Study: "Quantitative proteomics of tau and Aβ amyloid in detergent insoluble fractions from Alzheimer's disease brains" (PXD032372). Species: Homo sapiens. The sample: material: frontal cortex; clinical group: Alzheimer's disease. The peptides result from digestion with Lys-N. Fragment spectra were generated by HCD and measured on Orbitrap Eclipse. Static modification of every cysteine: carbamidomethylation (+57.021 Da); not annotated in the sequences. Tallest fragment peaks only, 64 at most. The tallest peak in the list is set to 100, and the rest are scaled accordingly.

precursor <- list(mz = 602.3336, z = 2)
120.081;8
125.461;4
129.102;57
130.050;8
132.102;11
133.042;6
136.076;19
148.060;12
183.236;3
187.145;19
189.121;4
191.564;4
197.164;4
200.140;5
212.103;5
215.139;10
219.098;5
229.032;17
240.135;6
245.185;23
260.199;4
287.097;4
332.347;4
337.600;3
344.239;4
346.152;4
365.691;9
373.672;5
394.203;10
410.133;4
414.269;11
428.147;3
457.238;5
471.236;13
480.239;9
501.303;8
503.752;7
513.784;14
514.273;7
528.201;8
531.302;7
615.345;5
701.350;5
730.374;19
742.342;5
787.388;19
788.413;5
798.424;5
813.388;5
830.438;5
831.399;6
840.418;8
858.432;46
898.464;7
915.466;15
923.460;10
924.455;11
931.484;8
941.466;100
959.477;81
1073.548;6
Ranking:
1. KATISNDGATIL: near certain
Modifications: none; Error: +1.6 ppm; Explained intensity: 57%; Bond coverage: 9 of 11; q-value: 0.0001; Order not shown by the fragments: K1-A2, T3-I4
Fragment matches:
y1	132.10
internal TI-CO	187.15
b2	200.14
internal TI	215.14
y2	245.19
internal NDG	287.10
b7(2+)	365.69
b8(2+)	394.20
b4	414.27
b10-H2O(2+)	471.24
b10(2+)	480.24
b5	501.30
b6	615.35
b7	730.37
b8	787.39
a9	830.44
b9-H2O	840.42
b9	858.43
a10	931.48
b10-H2O	941.47
b10	959.48